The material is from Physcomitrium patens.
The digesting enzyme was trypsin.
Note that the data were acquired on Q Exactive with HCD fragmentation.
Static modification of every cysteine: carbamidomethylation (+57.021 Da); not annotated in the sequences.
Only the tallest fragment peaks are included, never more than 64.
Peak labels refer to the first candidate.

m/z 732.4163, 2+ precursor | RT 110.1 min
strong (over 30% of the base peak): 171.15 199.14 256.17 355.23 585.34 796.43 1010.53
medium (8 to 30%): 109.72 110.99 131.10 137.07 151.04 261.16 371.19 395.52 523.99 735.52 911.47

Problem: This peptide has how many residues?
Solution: Its length is 15 residues.

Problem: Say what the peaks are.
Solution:
m/z 261.16: y3 +GGK
m/z 585.34: y6 +PQV
m/z 796.43: y8 +PN
m/z 1010.53: y10 +VD
m/z 199.14: b2 +VV
m/z 355.23: b4 +VG
m/z 171.15: a2
m/z 256.17: VVG internal
m/z 371.19: GVVD internal

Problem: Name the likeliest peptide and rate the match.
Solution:
  VVVGVVDPNPQVGGK, 98%

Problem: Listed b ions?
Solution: b2 and b4.